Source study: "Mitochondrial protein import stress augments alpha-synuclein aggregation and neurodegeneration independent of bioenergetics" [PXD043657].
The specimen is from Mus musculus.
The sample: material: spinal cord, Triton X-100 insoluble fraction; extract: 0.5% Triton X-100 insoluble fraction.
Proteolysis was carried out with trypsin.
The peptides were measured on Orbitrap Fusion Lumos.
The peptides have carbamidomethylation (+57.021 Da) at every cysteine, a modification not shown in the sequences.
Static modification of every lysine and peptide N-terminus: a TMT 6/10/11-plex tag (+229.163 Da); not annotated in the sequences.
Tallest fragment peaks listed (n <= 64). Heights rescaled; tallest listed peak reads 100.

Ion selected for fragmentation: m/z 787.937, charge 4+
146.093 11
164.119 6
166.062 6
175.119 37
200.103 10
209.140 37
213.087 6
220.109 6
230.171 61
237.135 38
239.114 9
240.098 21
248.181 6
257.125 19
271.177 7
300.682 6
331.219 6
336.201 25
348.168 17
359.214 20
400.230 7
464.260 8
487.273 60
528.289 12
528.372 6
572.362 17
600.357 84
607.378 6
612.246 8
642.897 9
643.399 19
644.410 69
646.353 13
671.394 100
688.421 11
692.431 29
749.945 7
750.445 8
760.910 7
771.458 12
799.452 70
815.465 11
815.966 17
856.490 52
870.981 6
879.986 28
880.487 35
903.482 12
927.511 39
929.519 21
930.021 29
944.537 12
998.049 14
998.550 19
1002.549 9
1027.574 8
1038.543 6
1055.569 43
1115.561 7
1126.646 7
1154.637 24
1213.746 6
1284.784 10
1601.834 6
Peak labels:
m/z 175.119: y1+
m/z 644.410: y6+
m/z 856.490: y8+
m/z 1213.746: y9+
m/z 607.378: y9++
m/z 1284.784: y10+
m/z 642.897: y10++
m/z 692.431: y11++
m/z 749.945: y12++
m/z 815.465: y13++
m/z 879.986: y14++
m/z 929.519: y15++
m/z 998.049: y16++
m/z 359.214: b1+
m/z 487.273: b2+
m/z 600.357: b3+
m/z 671.394: b4+
m/z 799.452: b5+
m/z 927.511: b6+
m/z 1055.569: b7+
m/z 1154.637: b8+
m/z 646.353: b9++
m/z 271.177: y2-NH3+
m/z 870.981: y14-H2O++
m/z 1038.543: b7-NH3+
m/z 331.219: a1+
m/z 572.362: a3+
m/z 643.399: a4+
m/z 771.458: a5+
m/z 1027.574: a7+
m/z 1126.646: a8+
m/z 200.103: AQ internal
m/z 209.140: VH-CO internal
m/z 213.087: PD internal
m/z 237.135: VH internal
m/z 257.125: QQ internal
m/z 336.201: VHV internal
m/z 464.260: QVHV internal
m/z 528.372: VAK internal
m/z 230.171: cleaved tag
m/z 750.445: y12++ M+1
m/z 815.966: y13++ M+1
m/z 880.487: y14++ M+1
m/z 930.021: y15++ M+1
m/z 998.550: y16++ M+1
Peptide call: EQLAQQQVHVEMDVAKPDLTAALR (prob. 0.99)
Modifications: only the fixed ones
Calculated monoisotopic mass: 3147.7116 Da
Share of listed intensity explained: 87%
Bond coverage: 18 of 23
Residues the ladder does not order: P17-D18, L19-L23